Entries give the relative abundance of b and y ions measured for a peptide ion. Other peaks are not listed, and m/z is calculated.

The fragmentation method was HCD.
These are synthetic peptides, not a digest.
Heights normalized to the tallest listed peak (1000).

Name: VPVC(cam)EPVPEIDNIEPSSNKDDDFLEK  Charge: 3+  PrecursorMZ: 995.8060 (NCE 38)
147.113 / 286 y1
197.128 / 861 b2
276.155 / 197 y2
296.197 / 153 b3
326.171 / 142 y5++
389.239 / 133 y3
441.198 / 37 y7++
456.228 / 371 b4
536.308 / 278 y4
585.270 / 518 b5
651.335 / 189 y5
682.323 / 652 b6
697.825 / 168 y12++
766.362 / 174 y6
781.391 / 1000 b7
881.389 / 164 y7
1007.487 / 294 b9
1009.484 / 145 y8
1103.013 / 47 y19++
1123.527 / 48 y9
1210.559 / 69 y10
1297.591 / 102 y11
1349.641 / 68 b12
1394.643 / 520 y12
1523.686 / 73 y13

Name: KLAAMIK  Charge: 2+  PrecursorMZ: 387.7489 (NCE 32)
147.113 / 956 y1
242.186 / 192 b2
260.197 / 625 y2
313.223 / 60 b3
384.261 / 176 b4
391.237 / 280 y3
462.274 / 301 y4
515.301 / 300 b5
533.312 / 1000 y5
628.385 / 56 b6
646.396 / 936 y6

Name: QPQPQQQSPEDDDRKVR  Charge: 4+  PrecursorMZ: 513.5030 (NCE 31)
175.119 / 40 y1
226.119 / 540 b2
279.695 / 16 y4++
337.209 / 99 y5++
354.177 / 187 b3
377.191 / 151 y9+++
394.722 / 69 y6++
402.282 / 15 y3
406.202 / 36 y10+++
451.230 / 43 b4
452.236 / 65 y7++
516.757 / 80 y8++
558.383 / 22 y4
565.283 / 1000 y9++
566.612 / 110 y14+++
579.289 / 97 b5
608.799 / 511 y10++
609.298 / 315 y15+++
672.829 / 136 y11++
707.347 / 65 b6
736.858 / 60 y12++

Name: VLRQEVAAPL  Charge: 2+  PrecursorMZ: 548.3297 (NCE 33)
132.102 / 5 y1
213.160 / 4 b2
229.155 / 1000 y2
300.192 / 44 y3
313.685 / 9 b5++
363.219 / 8 b6++
369.261 / 21 b3
398.737 / 8 b7++
497.319 / 7 b4
626.362 / 81 b5
725.430 / 63 b6
796.468 / 256 b7
867.505 / 703 b8
883.500 / 9 y8
996.584 / 3 y9